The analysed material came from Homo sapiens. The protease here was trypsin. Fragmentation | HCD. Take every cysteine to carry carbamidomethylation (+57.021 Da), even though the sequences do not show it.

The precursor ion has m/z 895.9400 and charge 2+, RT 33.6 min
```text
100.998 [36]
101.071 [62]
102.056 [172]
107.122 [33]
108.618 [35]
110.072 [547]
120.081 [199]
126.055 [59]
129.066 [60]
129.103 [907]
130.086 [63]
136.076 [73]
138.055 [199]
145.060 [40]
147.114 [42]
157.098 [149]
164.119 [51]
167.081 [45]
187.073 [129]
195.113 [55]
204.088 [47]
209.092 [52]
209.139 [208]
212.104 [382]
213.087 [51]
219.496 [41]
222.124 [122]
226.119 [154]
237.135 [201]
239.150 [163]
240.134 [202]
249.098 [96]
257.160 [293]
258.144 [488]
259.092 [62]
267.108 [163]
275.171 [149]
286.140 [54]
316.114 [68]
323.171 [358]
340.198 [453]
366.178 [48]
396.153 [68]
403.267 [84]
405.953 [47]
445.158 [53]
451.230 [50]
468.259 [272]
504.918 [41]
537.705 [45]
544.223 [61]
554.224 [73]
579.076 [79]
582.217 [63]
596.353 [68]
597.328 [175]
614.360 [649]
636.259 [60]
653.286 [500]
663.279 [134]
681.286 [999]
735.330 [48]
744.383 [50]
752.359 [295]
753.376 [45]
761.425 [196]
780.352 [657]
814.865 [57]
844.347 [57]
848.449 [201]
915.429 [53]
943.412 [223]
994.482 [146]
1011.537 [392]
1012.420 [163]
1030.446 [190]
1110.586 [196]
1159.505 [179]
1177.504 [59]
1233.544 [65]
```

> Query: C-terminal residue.
K (lysine).

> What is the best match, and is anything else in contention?
VGEEEHVYSFPNKQK
Confidence in the match: 0.99
Other candidates: none

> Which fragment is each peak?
{"imm(Q)": 101.071, "imm(E)": 102.056, "imm(H)": 110.072, "imm(F)": 120.081, "a2": 129.103, "y1-NH3": 130.086, "imm(Y)": 136.076, "y1": 147.114, "b2": 157.098, "int. GE": 187.073, "int. HV-CO": 209.139, "int. PN": 212.104, "int. HV": 237.135, "int. EH-H2O": 249.098, "y2-H2O": 257.160, "a3": 258.144, "int. EE": 259.092, "int. EH": 267.108, "y2": 275.171, "b3": 286.140, "int. GEE": 316.114, "int. PNK": 340.198, "int. EHV": 366.178, "int. EEH": 396.153, "y3": 403.267, "int. GEEE": 445.158, "int. PNKQ": 468.259, "b5": 544.223, "y5-NH3": 597.328, "y5": 614.360, "a6": 653.286, "b6-H2O": 663.279, "b6": 681.286, "a7": 752.359, "y12²⁺": 753.376, "y6": 761.425, "b7": 780.352, "y7": 848.449, "b8": 943.412, "y8-NH3": 994.482, "y8": 1011.537, "b9-H2O": 1012.420, "b9": 1030.446, "y9": 1110.586, "b10-H2O": 1159.505, "b10": 1177.504}

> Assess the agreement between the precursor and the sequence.
The calculated m/z is 895.9390, so the error is +1.1 ppm.